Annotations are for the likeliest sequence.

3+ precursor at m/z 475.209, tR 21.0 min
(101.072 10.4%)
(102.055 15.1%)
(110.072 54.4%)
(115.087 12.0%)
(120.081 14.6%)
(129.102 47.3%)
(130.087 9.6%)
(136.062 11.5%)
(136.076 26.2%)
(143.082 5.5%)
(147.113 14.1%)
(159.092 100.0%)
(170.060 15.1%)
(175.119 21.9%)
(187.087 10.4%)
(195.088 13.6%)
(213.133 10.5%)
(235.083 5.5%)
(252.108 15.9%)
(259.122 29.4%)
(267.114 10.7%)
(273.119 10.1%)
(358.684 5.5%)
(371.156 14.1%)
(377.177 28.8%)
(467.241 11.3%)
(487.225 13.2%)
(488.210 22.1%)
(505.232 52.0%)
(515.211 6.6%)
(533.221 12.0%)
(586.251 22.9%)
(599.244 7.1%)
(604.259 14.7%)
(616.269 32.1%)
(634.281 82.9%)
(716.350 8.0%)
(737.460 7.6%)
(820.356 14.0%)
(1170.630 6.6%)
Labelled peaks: 377.177 = y3 +SRD, 505.232 = y4 +Q, 634.281 = y5 +E, 820.356 = y6 +W, 252.108 = b2 +NH, 195.088 = b3²⁺ +H, 533.221 = b5 +GS, 267.114 = b5²⁺, 604.259 = b6 +A, 273.119 = y2-NH3, 487.225 = y4-H2O, 488.210 = y4-NH3, 616.269 = y5-H2O, 235.083 = b2-NH3, 371.156 = b3-H2O, 515.211 = b5-H2O, 586.251 = b6-H2O, 101.072 = imm(Q), 102.055 = imm(E), 110.072 = imm(H), 159.092 = imm(W)
Sequence: NHHGSAWEQSRD
Probability: 0.99
Other contenders: none close
Formula: C58H82N22O21
Explained intensity: 67%
Order not fixed by the main ion series: N1-H2, G4-S5, S10-D12

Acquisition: Proteins were digested with trypsin. Acquired on Q Exactive HF.